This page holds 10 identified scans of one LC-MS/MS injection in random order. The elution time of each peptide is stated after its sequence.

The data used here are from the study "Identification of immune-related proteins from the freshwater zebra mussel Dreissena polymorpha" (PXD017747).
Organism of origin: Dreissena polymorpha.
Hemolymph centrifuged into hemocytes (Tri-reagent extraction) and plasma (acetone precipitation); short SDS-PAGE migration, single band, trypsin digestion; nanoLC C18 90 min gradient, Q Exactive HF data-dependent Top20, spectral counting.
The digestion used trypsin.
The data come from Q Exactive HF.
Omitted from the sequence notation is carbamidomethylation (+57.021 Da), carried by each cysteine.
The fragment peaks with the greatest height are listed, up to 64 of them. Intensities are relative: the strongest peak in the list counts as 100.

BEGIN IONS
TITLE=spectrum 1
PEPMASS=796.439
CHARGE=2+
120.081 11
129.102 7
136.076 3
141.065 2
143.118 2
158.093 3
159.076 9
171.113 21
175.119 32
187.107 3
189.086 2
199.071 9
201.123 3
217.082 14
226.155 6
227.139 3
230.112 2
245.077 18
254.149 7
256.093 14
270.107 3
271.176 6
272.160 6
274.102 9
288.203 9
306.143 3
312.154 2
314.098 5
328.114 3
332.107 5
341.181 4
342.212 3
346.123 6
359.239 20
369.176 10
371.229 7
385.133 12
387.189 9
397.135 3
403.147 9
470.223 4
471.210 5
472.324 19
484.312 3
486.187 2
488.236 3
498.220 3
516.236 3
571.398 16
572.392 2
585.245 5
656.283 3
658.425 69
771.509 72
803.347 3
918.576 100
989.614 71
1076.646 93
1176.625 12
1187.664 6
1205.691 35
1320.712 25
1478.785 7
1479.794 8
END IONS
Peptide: LGTDESAFLSVLAIR
Chance of being right: 0.99
Interpreted peaks: 120.081 imm(F) | 141.065 internal-GT-H2O | 143.118 a2 | 158.093 y1-NH3 | 159.076 internal-GT | 171.113 b2 | 175.119 y1 | 187.107 internal-SV | 189.086 internal-TD-CO | 199.071 internal-TD-H2O | 201.123 internal-LS | 217.082 internal-TD | 245.077 internal-DE | 254.149 b3-H2O | 256.093 internal-GTD-H2O | 271.176 y2-NH3 | 272.160 b3 | 274.102 internal-GTD | 288.203 y2 | 306.143 internal-SAF | 314.098 internal-DES-H2O | 328.114 internal-TDE-H2O | 332.107 internal-DES | 342.212 y3-NH3 | 346.123 internal-TDE | 359.239 y3 | 369.176 b4-H2O | 371.229 internal-SVLA | 387.189 b4 | 403.147 internal-GTDE | 472.324 y4 | 498.220 b5-H2O | 571.398 y5 | 656.283 b7-H2O | 658.425 y6 | 771.509 y7 | 918.576 y8 | 989.614 y9 | 1076.646 y10 | 1205.691 y11 | 1320.712 y12 | 1478.785 y14 | 1479.794 y14 iso1
RT (min): 83.7

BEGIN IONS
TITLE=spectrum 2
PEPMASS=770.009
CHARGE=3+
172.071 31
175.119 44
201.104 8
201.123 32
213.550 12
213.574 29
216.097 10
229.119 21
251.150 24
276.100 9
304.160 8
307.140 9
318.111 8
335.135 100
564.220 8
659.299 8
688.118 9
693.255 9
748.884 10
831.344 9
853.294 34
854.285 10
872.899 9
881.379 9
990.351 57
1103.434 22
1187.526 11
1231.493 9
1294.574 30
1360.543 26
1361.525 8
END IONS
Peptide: NGYVLTNSVEQLHCENCDR
Chance of being right: 0.99
Interpreted peaks: 172.071 b2 | 175.119 y1 | 201.123 internal-VE-CO | 216.097 internal-TN | 229.119 internal-VE | 251.150 internal-LH | 307.140 a3 | 318.111 b3-NH3 | 335.135 b3 | 564.220 y4 | 693.255 y5 | 853.294 y6 | 872.899 b15(2+) | 990.351 y7 | 1103.434 y8 | 1231.493 y9 | 1360.543 y10
RT (min): 48.7

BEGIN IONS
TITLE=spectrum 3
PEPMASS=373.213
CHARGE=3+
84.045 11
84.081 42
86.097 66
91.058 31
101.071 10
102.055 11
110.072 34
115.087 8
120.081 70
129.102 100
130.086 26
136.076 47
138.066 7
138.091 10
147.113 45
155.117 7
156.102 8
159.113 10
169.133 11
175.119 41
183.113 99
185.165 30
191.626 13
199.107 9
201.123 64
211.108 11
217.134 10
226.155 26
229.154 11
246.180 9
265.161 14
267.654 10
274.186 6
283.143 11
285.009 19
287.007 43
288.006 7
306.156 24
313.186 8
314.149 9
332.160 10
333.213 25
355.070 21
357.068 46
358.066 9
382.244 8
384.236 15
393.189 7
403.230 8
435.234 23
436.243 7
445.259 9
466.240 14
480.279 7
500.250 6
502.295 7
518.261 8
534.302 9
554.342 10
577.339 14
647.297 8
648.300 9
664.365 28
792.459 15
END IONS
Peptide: EVPKSPFSVK
Chance of being right: 0.99
Interpreted peaks: 84.045 imm(E-H2O) | 84.081 imm(K-NH3) | 102.055 a1 | 120.081 imm(F) | 129.102 y1-H2O | 130.086 y1-NH3 | 147.113 y1 | 201.123 a2 | 211.108 b2-H2O | 229.154 y2-NH3 | 246.180 y2 | 313.186 internal-PKS | 314.149 internal-SPF-H2O | 332.160 internal-SPF | 333.213 y3 | 445.259 y8(2+) | 480.279 y4 | 577.339 y5 | 664.365 y6 | 792.459 y7
RT (min): 38.0

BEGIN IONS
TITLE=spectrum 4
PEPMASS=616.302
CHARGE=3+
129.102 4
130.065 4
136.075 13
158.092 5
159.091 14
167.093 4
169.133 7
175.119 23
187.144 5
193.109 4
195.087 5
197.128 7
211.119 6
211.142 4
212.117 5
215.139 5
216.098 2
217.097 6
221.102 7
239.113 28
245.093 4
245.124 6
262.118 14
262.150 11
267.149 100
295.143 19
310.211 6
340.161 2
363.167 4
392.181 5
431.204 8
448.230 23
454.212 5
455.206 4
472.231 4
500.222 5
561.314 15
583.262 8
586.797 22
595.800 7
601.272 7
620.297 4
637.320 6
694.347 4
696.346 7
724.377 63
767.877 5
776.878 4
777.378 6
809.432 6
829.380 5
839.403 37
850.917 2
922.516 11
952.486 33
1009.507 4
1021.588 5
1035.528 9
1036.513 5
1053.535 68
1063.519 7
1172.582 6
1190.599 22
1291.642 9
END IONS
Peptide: FFFNTHTIDYLWSR
Chance of being right: 0.99
Interpreted peaks: 136.075 imm(Y) | 158.092 y1-NH3 | 159.091 imm(W) | 175.119 y1 | 187.144 internal-TI-CO | 197.128 internal-TI-H2O | 211.119 internal-TH-CO | 215.139 internal-TI | 216.098 internal-NT | 221.102 internal-TH-H2O | 239.113 internal-TH | 245.124 y2-NH3 | 262.118 internal-FN | 262.150 y2 | 267.149 a2 | 295.143 b2 | 340.161 internal-THT | 363.167 internal-FNT | 392.181 internal-IDY | 431.204 y3-NH3 | 448.230 y3 | 500.222 internal-FNTH | 561.314 y4 | 586.797 y9-H2O(2+) | 595.800 y9(2+) | 637.320 y10-H2O(2+) | 724.377 y5 | 767.877 y12-H2O(2+) | 776.878 y12(2+) | 777.378 y12(2+) iso1 | 839.403 y6 | 952.486 y7 | 1035.528 y8-H2O | 1036.513 y8-NH3 | 1053.535 y8 | 1172.582 y9-H2O | 1190.599 y9 | 1291.642 y10
RT (min): 79.3

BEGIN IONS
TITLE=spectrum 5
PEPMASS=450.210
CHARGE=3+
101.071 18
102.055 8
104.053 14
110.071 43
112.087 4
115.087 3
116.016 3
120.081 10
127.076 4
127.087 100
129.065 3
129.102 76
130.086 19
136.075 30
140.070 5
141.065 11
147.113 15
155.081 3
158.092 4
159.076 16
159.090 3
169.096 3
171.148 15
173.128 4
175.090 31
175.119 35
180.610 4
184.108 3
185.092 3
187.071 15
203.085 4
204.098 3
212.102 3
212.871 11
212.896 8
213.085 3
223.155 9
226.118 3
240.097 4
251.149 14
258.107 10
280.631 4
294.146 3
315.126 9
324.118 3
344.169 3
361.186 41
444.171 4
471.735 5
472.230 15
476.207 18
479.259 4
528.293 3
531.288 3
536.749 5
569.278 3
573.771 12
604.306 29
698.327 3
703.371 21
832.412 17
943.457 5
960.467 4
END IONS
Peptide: AMGEQEVKDGER
Chance of being right: 0.99
Interpreted peaks: 101.071 imm(Q) | 102.055 imm(E) | 104.053 imm(M) | 112.087 imm(R-NH3) | 158.092 y1-NH3 | 175.090 a2 | 175.119 y1 | 203.085 b2 | 294.146 y5-NH3(2+) | 361.186 y3 | 444.171 internal-GEQE | 471.735 y8-H2O(2+) | 472.230 y8-NH3(2+) | 476.207 y4 | 536.749 y9-NH3(2+) | 573.771 y10(2+) | 604.306 y5 | 703.371 y6 | 832.412 y7 | 943.457 y8-NH3 | 960.467 y8
RT (min): 17.6

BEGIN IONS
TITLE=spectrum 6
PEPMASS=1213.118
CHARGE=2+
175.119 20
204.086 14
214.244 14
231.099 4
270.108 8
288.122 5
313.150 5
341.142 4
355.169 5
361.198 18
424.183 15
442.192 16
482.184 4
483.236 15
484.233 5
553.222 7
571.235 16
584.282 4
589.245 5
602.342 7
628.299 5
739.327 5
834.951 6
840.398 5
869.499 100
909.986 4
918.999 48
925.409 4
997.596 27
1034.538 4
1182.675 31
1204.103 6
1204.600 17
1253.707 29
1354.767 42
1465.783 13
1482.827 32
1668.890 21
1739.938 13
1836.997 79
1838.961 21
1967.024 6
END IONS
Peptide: ESAATEPAWQTAGQKPGLQIWR
Chance of being right: 0.99
Interpreted peaks: 175.119 y1 | 231.099 internal-TE | 270.108 b3-H2O | 288.122 b3 | 341.142 b4-H2O | 361.198 y2 | 442.192 b5-H2O | 483.236 internal-PAWQ | 571.235 b6-H2O | 584.282 internal-PAWQT | 589.245 b6 | 602.342 y4 | 739.327 b8-H2O | 834.951 y14(2+) | 869.499 y7 | 909.986 y16-H2O(2+) | 918.999 y16(2+) | 925.409 b9-H2O | 997.596 y8 | 1182.675 y10 | 1204.103 precursor-H2O(2+) | 1204.600 precursor-NH3(2+) | 1253.707 y11 | 1354.767 y12 | 1465.783 y13-NH3 | 1482.827 y13 | 1668.890 y14 | 1739.938 y15 | 1836.997 y16
RT (min): 62.4

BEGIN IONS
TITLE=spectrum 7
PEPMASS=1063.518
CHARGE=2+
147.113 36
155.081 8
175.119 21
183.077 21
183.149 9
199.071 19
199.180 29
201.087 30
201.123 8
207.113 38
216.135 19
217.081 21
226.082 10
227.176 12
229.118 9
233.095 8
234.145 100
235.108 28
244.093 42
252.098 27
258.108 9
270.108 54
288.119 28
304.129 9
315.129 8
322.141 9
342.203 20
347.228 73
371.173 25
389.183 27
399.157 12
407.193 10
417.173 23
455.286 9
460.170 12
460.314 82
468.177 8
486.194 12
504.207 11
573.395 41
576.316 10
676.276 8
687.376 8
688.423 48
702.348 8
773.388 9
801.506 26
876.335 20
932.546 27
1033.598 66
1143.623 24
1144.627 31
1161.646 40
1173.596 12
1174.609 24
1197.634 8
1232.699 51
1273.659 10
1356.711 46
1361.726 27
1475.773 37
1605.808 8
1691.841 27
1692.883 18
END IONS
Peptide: EASFSENEAQTMIDILLSK
Chance of being right: 0.99
Interpreted peaks: 147.113 y1 | 183.077 b2-H2O | 199.071 internal-SE-H2O | 199.180 internal-IL-CO | 201.087 b2 | 201.123 internal-LS | 207.113 internal-SF-CO | 216.135 y2-H2O | 217.081 internal-SE | 226.082 internal-EN-H2O | 227.176 internal-IL | 229.118 internal-ID | 233.095 internal-TM | 234.145 y2 | 235.108 internal-SF | 244.093 internal-EN | 270.108 b3-H2O | 288.119 b3 | 304.129 internal-SFS-H2O | 315.129 internal-NEA | 322.141 internal-SFS | 342.203 internal-IDI | 347.228 y3 | 417.173 b4-H2O | 455.286 internal-IDIL | 460.170 internal-SENE | 460.314 y4 | 504.207 b5-H2O | 573.395 y5 | 688.423 y6 | 801.506 y7 | 876.335 b8-H2O | 932.546 y8 | 1033.598 y9 | 1143.623 y10-H2O | 1144.627 y10-NH3 | 1161.646 y10 | 1232.699 y11 | 1361.726 y12 | 1475.773 y13 | 1691.841 y15
RT (min): 88.4

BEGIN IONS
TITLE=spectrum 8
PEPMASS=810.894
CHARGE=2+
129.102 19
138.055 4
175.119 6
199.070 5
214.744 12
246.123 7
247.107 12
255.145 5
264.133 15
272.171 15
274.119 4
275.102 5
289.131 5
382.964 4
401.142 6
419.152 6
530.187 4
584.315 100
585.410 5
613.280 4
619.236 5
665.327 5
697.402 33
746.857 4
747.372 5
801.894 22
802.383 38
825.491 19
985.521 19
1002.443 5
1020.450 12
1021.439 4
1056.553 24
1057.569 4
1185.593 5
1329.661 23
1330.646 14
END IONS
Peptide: QYGSEACKLPSQPR
Chance of being right: 0.99
Interpreted peaks: 175.119 y1 | 255.145 y2-NH3 | 264.133 a2 | 272.171 y2 | 274.119 b2-H2O | 275.102 b2-NH3 | 289.131 internal-CK | 419.152 b4-NH3 | 584.315 y5 | 619.236 b6-NH3 | 665.327 y12(2+) | 697.402 y6 | 746.857 y13(2+) | 801.894 precursor-H2O(2+) | 802.383 precursor-NH3(2+) | 825.491 y7 | 985.521 y8 | 1020.450 b9-NH3 | 1056.553 y9 | 1185.593 y10 | 1329.661 y12
RT (min): 28.4

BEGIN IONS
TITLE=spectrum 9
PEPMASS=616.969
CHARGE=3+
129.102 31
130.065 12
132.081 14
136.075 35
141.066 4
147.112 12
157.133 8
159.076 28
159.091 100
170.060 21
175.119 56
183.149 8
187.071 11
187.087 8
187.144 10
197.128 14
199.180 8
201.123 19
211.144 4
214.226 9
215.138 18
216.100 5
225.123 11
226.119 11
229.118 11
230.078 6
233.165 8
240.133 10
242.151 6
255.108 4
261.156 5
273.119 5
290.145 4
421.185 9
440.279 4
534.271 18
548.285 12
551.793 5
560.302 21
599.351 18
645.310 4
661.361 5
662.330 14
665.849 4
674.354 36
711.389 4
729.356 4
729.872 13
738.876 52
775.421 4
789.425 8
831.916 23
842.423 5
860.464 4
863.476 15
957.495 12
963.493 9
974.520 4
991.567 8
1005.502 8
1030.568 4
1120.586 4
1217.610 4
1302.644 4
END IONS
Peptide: DAWEIDRSTLQLMDR
Chance of being right: 0.99
Interpreted peaks: 159.076 a2 | 159.091 imm(W) | 175.119 y1 | 187.071 b2 | 187.144 internal-TL-CO | 197.128 internal-TL-H2O | 201.123 internal-ID-CO | 215.138 internal-TL | 229.118 internal-ID | 242.151 internal-LQ | 273.119 y2-NH3 | 290.145 y2 | 421.185 y3 | 534.271 y4 | 551.793 y9-NH3(2+) | 560.302 y9(2+) | 645.310 y5-NH3 | 662.330 y5 | 665.849 y11-NH3(2+) | 674.354 y11(2+) | 729.872 y12-H2O(2+) | 738.876 y12(2+) | 775.421 y6 | 831.916 y13(2+) | 963.493 y8 | 1217.610 y10-NH3
RT (min): 74.6

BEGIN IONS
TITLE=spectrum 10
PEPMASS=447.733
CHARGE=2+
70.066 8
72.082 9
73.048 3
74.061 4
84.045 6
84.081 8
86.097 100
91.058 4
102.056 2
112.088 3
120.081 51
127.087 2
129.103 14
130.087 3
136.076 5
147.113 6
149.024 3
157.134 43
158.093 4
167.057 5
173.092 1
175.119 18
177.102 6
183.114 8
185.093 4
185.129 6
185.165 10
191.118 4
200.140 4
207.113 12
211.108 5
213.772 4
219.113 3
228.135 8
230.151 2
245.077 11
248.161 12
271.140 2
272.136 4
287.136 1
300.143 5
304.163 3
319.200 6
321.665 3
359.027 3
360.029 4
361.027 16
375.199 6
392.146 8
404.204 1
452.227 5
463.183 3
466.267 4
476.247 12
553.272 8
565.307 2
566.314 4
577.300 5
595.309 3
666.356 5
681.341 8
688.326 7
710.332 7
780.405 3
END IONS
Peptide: ALDEFATK
Chance of being right: 0.99
Interpreted peaks: 74.061 imm(T) | 84.045 imm(E-H2O) | 84.081 imm(K-NH3) | 86.097 imm(L/I) | 102.056 imm(E) | 120.081 imm(F) | 129.103 y1-H2O | 130.087 y1-NH3 | 147.113 y1 | 157.134 a2 | 173.092 internal-AT | 185.129 b2 | 191.118 internal-FA-CO | 219.113 internal-FA | 230.151 y2-H2O | 245.077 internal-DE | 248.161 y2 | 319.200 y3 | 392.146 internal-DEF | 463.183 internal-DEFA | 466.267 y4 | 577.300 y5-H2O | 595.309 y5 | 710.332 y6
RT (min): 37.5